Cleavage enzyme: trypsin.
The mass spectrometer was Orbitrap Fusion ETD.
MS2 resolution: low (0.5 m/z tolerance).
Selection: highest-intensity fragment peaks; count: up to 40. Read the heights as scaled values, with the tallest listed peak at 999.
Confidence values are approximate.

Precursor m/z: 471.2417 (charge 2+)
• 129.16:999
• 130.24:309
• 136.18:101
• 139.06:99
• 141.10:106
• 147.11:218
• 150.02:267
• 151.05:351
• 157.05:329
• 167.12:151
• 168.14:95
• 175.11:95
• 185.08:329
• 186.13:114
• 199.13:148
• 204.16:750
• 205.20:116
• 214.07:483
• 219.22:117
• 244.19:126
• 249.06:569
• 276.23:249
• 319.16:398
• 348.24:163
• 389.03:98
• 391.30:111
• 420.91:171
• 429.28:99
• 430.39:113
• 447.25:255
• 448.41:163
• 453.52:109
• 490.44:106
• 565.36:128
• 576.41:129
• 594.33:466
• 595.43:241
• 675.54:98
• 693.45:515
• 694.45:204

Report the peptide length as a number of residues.
Residues: 8.

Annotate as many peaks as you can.
147.11 → y1
204.16 → y2
319.16 → y3
447.25 → y4
594.33 → y5
693.45 → y6
420.91 → y7^2
249.06 → b2
348.24 → b3
129.16 → y1-H2O
429.28 → y4-H2O
595.43 → y5 isotope
694.45 → y6 isotope

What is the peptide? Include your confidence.
TM[Oxidation]VFKDGK
Confidence: 99%

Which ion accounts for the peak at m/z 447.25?
m/z 447.25, ion y4, the last 4 residues (KDGK), charge 1+.

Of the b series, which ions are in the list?
b2 and b3.

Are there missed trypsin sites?
1 left uncut: after K5.